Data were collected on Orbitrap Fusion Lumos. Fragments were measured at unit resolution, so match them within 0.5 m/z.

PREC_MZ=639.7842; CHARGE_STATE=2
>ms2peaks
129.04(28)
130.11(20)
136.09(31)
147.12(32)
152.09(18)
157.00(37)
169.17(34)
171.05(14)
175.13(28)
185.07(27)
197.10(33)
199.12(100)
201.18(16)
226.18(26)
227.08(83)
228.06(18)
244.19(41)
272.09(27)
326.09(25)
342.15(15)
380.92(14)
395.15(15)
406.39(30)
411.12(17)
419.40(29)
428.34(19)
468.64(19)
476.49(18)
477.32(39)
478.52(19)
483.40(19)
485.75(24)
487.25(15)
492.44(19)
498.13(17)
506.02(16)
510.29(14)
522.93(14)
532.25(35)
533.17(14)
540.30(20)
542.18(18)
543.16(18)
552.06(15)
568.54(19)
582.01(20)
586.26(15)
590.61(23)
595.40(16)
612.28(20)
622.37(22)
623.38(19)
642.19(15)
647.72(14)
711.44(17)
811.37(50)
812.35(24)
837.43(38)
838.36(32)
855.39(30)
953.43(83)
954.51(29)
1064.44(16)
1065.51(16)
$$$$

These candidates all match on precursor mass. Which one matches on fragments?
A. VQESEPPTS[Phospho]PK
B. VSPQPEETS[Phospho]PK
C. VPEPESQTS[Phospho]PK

The peptide is VPEPESQTS[Phospho]PK (C). A count of matched b and y ions gives 5 for A, 5 for B and 11 for C.

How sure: 0.95
Fragment matches: y1 147.12, y2 244.19, y3 411.12, y8 953.43, y8^2 477.32, b2 197.10, b3 326.09, y1-H2O 129.04, y2-H2O 226.18, y8-H3PO4 855.39, y9-H2O 1064.44, a2 169.17, a4 395.15, y8 13C 954.51